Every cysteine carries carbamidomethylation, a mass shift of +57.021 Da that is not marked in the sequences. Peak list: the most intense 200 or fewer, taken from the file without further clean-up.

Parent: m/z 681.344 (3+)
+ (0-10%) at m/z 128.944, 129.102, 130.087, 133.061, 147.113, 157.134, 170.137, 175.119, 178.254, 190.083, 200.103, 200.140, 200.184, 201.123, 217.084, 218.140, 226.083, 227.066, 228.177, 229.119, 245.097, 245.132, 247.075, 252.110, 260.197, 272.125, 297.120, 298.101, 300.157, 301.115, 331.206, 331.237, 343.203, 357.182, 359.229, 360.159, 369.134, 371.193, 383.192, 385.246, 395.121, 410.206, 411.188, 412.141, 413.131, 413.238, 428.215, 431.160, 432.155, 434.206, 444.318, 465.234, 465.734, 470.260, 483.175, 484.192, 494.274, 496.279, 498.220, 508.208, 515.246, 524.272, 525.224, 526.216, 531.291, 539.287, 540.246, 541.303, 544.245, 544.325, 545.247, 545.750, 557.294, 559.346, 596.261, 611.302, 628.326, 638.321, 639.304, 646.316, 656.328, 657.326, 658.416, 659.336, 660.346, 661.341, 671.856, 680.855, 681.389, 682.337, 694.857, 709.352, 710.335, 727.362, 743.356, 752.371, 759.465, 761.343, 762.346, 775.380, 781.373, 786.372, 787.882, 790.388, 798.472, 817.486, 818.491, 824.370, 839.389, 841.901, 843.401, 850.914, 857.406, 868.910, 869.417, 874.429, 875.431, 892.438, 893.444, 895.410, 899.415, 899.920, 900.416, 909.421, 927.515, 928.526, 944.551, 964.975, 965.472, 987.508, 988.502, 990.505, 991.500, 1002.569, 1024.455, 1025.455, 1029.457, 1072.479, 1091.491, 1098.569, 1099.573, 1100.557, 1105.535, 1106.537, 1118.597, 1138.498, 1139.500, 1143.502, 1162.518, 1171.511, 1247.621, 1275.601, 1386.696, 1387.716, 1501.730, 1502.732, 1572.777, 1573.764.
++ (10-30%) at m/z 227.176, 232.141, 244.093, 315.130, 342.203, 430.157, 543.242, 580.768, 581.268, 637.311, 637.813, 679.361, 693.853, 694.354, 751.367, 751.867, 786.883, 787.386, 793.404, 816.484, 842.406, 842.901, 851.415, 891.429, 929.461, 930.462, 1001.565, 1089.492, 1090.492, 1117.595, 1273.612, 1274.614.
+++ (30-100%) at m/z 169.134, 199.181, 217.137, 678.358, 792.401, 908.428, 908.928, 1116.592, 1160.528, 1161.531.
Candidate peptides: {"LIDQADLIACHNPSYVGR": "99%"}
Modifications: only the fixed ones
Molecular formula: C88H140N26O28S
Explained intensity: 65%
Backbone bonds with an ion: 16 of 17
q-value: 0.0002
Cleavage: one end was not made by the enzyme
Order taken from the database: P13-S14
What each peak is: 175.119 = y1, 199.181 = a2, 200.103 = int(QA), 200.184 = a2 iso1, 201.123 = int(ID-28), 227.176 = b2, 228.177 = b2 iso1, 229.119 = int(ID), 232.141 = y2, 244.093 = int(DQ), 245.097 = int(DQ) iso1, 252.110 = int(HN), 300.157 = int(ADL), 315.130 = int(DQA), 331.206 = y3, 342.203 = b3, 369.134 = int(ACH), 412.141 = int(CHN), 413.238 = int(ADLI), 428.215 = int(IDQA), 430.157 = int(DQAD), 431.160 = int(DQAD) iso1, 465.234 = y8^2+, 465.734 = y8^2+ iso1, 470.260 = b4, 483.175 = int(ACHN), 494.274 = y4, 524.272 = b5-17, 541.303 = b5, 545.247 = y9^2+, 545.750 = y9^2+ iso1, 580.768 = y10^2+, 581.268 = y10^2+ iso1, 637.311 = y11^2+, 637.813 = y11^2+ iso1, 639.304 = b6-17, 656.328 = b6, 657.326 = b6 iso1, 660.346 = y6-18, 678.358 = y6, 679.361 = y6 iso1, 693.853 = y12^2+, 694.354 = y12^2+ iso1, 694.857 = y12^2+ iso2, 751.367 = y13^2+, 751.867 = y13^2+ iso1, 752.371 = y13^2+ iso2, 775.380 = y7-17, 786.883 = y14^2+, 787.386 = y14^2+ iso1, 787.882 = y14^2+ iso2, 792.401 = y7, 793.404 = y7 iso1, 841.901 = y15-18^2+, 842.406 = y15-17^2+, 842.901 = y15-17^2+ iso1, 843.401 = y15-17^2+ iso2, 850.914 = y15^2+, 851.415 = y15^2+ iso1, 899.415 = y16-18^2+, 899.920 = y16-17^2+, 900.416 = y16-17^2+ iso1, 908.428 = y16^2+, 908.928 = y16^2+ iso1, 929.461 = y8, 930.462 = y8 iso1, 964.975 = y17^2+, 965.472 = y17^2+ iso1, 1089.492 = y9, 1090.492 = y9 iso1, 1091.491 = y9 iso2, 1143.502 = y10-17, 1160.528 = y10, 1161.531 = y10 iso1, 1273.612 = y11, 1274.614 = y11 iso1, 1386.696 = y12, 1501.730 = y13, 1502.732 = y13 iso1

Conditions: The material is from Moorella thermoacetica ATCC 39073. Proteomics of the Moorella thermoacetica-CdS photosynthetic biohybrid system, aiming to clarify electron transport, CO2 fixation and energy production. Protease for the digest: trypsin. Instrument and fragmentation method: Orbitrap Fusion Lumos, HCD.